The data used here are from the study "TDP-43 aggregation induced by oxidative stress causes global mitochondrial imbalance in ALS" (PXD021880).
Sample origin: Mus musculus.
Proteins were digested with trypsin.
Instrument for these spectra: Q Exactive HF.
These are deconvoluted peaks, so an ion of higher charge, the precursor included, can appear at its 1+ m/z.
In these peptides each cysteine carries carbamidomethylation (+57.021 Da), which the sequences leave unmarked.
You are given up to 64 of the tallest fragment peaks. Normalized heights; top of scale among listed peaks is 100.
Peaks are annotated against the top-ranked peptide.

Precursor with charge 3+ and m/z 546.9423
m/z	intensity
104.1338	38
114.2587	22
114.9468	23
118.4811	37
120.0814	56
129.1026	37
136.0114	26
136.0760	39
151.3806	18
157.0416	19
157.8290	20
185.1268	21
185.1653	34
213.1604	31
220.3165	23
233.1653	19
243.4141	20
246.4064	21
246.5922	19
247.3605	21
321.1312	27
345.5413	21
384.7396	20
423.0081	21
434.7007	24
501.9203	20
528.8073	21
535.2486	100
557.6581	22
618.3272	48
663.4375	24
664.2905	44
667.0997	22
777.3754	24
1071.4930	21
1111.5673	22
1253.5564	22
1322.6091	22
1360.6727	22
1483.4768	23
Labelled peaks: 535.2486 y5 | 664.2905 y6 +E | 777.3754 y7 +L | 618.3272 b6 | 120.0814 imm F
Proposed sequence: DKGAVFPFLESESGR, probability 0.90
Modified residues: none
Precursor mass error: +0.1 ppm
Matched intensity: 24%
Backbone bonds with an ion: 4 of 14
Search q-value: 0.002
From protein: TATA box-binding protein-associated factor RNA polymerase I subunit D (Taf1d, Q9D4V4)
Taxon: Mus musculus